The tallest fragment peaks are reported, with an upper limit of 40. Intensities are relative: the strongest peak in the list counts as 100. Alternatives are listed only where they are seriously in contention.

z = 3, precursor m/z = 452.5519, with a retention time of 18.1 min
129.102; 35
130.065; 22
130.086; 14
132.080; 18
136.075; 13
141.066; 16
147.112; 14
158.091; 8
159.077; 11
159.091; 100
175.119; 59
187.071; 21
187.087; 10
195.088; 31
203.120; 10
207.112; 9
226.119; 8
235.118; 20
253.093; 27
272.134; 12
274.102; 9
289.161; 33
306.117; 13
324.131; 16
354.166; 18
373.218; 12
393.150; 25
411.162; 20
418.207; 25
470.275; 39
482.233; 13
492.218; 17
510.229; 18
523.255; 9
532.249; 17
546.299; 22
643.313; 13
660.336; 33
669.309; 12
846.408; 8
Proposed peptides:
* HGESVWNKENR - 99%
Modified residues: none
Chemical formula: C57H86N20O19
Share of listed intensity explained: 61%
Bonds covered: 9 of 10
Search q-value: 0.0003
Protein match: 2,3-bisphosphoglycerate-dependent phosphoglycerate mutase (gpmA, B4EST0)
Species: Proteus mirabilis
Observed mass: 1354.634 Da
Assigned peaks: 159.091 [Imm-W]; 175.119 [y1]; 660.336 [y5]; 289.161 [y2]; 195.088 [b2]; 418.207 [y3]; 393.150 [b4-H2O]; 546.299 [y4]; 187.071 [int(GE)]; 411.162 [b4]; 510.229 [b5]; 492.218 [b5-H2O]; 324.131 [b3]; 643.313 [y5-NH3]; 482.233 [a5]; 306.117 [b3-H2O]; 272.134 [y2-NH3]; 159.077 [int(GE-CO)]; 274.102 [int(GES)]; 158.091 [y1-NH3]; 846.408 [y6]

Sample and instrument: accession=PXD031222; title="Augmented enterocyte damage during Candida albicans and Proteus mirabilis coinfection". The study covers Candida albicans and Proteus mirabilis HI4320. Conditions of this sample: strain: HI4320; medium: KBM cell culture medium; treatment: none (unconditioned medium); time: 5 h. Proteolysis was carried out with trypsin. MS instrument: Q Exactive HF.